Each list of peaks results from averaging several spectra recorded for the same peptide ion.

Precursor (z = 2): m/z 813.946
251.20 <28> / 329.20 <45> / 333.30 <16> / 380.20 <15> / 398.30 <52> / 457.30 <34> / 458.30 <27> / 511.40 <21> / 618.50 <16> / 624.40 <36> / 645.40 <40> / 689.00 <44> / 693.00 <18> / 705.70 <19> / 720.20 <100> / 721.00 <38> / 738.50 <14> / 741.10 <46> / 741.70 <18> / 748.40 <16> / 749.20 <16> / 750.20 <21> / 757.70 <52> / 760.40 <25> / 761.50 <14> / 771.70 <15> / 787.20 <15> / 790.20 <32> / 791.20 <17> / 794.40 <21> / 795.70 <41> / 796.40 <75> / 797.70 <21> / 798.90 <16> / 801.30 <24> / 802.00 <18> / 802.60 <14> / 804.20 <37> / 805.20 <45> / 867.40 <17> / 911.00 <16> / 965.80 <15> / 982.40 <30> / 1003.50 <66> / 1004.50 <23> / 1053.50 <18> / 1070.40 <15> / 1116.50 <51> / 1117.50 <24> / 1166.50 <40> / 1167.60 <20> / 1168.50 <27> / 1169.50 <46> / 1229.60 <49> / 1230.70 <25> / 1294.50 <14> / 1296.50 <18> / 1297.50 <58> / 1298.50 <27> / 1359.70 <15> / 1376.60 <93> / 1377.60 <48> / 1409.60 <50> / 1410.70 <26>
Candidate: IHFLLNEDALKDAK
Certainty: 99%
Formula: C74H119N19O22
Explained intensity: 58%
Cleavages seen: 13 of 13
Residues whose order the peaks leave open: none
Matched peaks:
mz,ion
251.20,b2+
333.30,y3+
380.20,b3-H2O+
398.30,b3+
511.40,b4+
624.40,b5+
645.40,y6+
689.00,y12++
720.20,b6-H2O+
738.50,b6+
741.10,b13++
757.70,y13++
760.40,y7+
761.50,y7+ isotope
805.20,parent-H2O++
867.40,b7+
982.40,b8+
1003.50,y9+
1004.50,y9+ isotope
1053.50,b9+
1116.50,y10+
1117.50,y10+ isotope
1166.50,b10+
1167.60,b10+ isotope
1229.60,y11+
1230.70,y11+ isotope
1294.50,b11+
1359.70,y12-NH3+
1376.60,y12+
1377.60,y12+ isotope
1409.60,b12+
1410.70,b12+ isotope

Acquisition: This sample is of Rattus norvegicus origin. Fragmentation used: CID. Expect fragment mass errors of up to 0.5 m/z.